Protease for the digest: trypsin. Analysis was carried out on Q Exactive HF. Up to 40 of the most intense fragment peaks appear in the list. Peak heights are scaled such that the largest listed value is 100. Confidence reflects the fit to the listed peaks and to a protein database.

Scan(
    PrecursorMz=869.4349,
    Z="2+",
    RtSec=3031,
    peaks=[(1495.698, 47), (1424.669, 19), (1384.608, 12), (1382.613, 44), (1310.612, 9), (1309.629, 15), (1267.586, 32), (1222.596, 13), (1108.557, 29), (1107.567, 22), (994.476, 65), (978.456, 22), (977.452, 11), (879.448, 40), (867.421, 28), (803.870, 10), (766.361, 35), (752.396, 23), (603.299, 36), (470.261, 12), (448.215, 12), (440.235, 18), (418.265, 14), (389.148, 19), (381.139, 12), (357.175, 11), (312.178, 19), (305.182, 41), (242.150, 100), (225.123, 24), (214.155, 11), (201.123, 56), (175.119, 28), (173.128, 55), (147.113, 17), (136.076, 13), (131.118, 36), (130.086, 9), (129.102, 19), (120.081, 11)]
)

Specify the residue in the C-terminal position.
Lysine, written K.

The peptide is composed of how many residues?
Residue count: 16.

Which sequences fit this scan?
SLLDSNLQDGNYISAK (very high)

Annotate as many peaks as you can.
y(1) (147.11); y(3) (305.18); y(4) (418.27); y(7) (752.40); y(8) (867.42); y(10) (1108.56); y(11) (1222.60); y(12) (1309.63); y(13) (1424.67); b(2) (201.12); y(1)-H2O (129.10); y(1)-NH3 (130.09); y(9)-NH3 (978.46); y(11)-NH3^2+ (603.30); a(2) (173.13); internal-LQD (357.18); immonium Y (136.08)

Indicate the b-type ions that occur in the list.
b2.

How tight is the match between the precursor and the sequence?
Against the calculated m/z of 869.4363, the error is -1.6 ppm.